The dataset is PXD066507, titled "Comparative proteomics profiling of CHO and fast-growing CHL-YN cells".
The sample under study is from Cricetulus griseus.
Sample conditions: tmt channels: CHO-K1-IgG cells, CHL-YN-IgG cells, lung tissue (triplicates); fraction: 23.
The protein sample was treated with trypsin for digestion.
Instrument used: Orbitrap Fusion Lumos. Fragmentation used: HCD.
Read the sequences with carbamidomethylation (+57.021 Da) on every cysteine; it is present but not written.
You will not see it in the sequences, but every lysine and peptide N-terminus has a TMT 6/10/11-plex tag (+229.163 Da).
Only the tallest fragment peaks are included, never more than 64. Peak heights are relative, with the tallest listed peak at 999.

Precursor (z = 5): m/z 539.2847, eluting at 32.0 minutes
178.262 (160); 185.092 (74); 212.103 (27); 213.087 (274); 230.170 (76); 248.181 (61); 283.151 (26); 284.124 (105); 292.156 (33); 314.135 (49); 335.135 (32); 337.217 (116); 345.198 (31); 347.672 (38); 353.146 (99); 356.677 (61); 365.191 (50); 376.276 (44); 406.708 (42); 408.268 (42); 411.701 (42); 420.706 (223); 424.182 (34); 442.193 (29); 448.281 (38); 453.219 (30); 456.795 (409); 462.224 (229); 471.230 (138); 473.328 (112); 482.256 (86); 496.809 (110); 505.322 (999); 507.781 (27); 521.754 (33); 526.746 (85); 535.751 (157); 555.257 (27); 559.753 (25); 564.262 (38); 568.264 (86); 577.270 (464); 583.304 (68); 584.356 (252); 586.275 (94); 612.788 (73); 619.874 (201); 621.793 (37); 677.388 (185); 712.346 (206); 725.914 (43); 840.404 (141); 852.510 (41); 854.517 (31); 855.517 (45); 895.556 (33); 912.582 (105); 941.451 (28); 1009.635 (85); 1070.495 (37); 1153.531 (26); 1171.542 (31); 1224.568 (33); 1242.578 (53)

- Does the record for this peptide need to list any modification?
  No, there is none to report.

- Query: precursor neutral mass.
  Neutral mass: 2691.387 Da; formula: (m/z − 1.00728) × 5.

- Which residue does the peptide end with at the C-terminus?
  That is lysine (K).

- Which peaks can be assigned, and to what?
  185.092 internal PS, 213.087 internal PD, 230.170 cleaved tag, 283.151 b3-H2O++, 284.124 internal APD, 292.156 b3++, 337.217 y7+++, 345.198 b1+, 347.672 b4-H2O++, 356.677 b4++, 376.276 y1+, 408.268 y5++, 411.701 b5-H2O++, 420.706 b5++, 442.193 internal PDASA, 448.281 y6-NH3++, 456.795 y6++, 462.224 b6-H2O++, 471.230 b6++, 473.328 y2+, 482.256 b2+, 496.809 y7-NH3++, 505.322 y7++, 526.746 b7-H2O++, 535.751 b7++, 577.270 b8-H2O++, 583.304 b3+, 584.356 y9++, 586.275 b8++, 612.788 b9-H2O++, 619.874 y10++, 621.793 b9++, 677.388 y11++, 712.346 b4+, 725.914 y12++, 840.404 b5+, 895.556 y6-NH3+, 912.582 y6+, 941.451 b6+, 1009.635 y7+, 1070.495 b7+, 1153.531 b8-H2O+, 1171.542 b8+, 1224.568 b9-H2O+, 1242.578 b9+

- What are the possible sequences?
  DHTEQTETAPDASAPPSVRPK, probability 0.99

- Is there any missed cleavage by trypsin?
  No missed sites.

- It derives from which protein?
  (E3-independent) E2 ubiquitin-conjugating enzyme (Ube2o, A0A8C2LDX5), residues 1221 to 1241 (not unique: other genes encoding it, 1).